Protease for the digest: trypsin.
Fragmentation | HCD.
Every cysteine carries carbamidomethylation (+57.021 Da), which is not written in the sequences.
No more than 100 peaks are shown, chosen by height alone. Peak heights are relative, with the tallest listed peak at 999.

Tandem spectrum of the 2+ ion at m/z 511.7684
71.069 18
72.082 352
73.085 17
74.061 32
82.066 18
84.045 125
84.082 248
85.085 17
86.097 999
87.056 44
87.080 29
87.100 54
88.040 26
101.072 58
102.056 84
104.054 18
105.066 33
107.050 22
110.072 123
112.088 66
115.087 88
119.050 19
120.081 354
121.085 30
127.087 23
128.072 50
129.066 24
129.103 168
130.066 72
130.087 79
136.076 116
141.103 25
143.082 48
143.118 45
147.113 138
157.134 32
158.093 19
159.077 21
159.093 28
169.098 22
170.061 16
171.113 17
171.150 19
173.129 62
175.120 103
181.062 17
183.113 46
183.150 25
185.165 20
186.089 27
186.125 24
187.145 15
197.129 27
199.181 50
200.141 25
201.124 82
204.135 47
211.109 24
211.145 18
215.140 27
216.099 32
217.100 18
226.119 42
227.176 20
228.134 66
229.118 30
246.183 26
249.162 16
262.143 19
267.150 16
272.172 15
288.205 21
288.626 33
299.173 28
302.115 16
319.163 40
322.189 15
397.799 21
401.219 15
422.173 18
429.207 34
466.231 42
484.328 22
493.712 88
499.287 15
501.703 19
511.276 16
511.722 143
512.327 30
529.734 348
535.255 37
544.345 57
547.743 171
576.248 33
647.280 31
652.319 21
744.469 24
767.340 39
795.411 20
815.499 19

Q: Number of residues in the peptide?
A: The peptide is 8 residues long.

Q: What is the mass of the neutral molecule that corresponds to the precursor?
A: The value is 1021.522 Da, the product of (m/z − 1.00728) and 2.

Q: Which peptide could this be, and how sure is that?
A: LNFILCDK
Probability: 0.95

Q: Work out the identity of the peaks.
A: 84.082 is Imm-K-NH3, 85.085 is Imm-K-NH3 isotope, 86.097 is Imm-L/I, 87.056 is Imm-N, 87.100 is Imm-L/I isotope, 88.040 is Imm-D, 120.081 is Imm-F, 121.085 is Imm-F isotope, 129.103 is y1-H2O, 130.087 is y1-NH3, 147.113 is y1, 200.141 is a2, 211.109 is b2-NH3, 228.134 is b2, 262.143 is y2, 422.173 is y3, 535.255 is y4, 795.411 is y6

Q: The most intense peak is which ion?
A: That peak, m/z 86.097, is Imm-L/I: the immonium ion of leucine or isoleucine.

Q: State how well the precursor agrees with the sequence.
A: The expected m/z is 511.7706, making the error -4.3 ppm.